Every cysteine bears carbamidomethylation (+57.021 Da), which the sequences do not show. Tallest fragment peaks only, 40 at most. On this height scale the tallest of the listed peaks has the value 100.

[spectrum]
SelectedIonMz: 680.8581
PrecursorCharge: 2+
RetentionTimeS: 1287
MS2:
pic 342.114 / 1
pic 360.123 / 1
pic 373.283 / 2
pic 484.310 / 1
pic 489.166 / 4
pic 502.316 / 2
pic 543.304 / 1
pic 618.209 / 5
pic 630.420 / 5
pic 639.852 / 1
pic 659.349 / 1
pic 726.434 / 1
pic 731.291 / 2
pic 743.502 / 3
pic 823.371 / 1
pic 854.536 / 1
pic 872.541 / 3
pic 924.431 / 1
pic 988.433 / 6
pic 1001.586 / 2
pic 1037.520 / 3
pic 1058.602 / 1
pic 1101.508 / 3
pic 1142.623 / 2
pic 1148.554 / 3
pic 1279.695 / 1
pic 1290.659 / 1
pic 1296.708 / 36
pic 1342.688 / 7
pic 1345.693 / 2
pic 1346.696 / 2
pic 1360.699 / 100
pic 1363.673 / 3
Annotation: b3-H2O = 342.11, b3 = 360.12, y3 = 373.28, y4-H2O = 484.31, b4 = 489.17, b5 = 618.21, y5 = 630.42, b6 = 731.29, y6 = 743.50, y7-H2O = 854.54, y7 = 872.54, b8-CH4SO = 924.43, b8 = 988.43, y8 = 1001.59, b9-CH4SO = 1037.52, b9 = 1101.51, precursor = 1360.70
Peptide: (pyro)-QTM(ox)EELKELLK (0.99)
Precursor mass error: +4.5 ppm | Explained intensity: 69% | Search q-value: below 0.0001 | From protein: Hepatocyte growth factor-regulated tyrosine kinase substrate (Hgs, Q99LI8) | Order taken from the database: Q1-M3, K7-E8, L10-K11

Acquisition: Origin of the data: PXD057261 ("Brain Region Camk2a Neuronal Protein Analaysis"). Organism of origin: Mus musculus. Proteolysis was carried out with trypsin. The mass spectrometer was timsTOF Pro.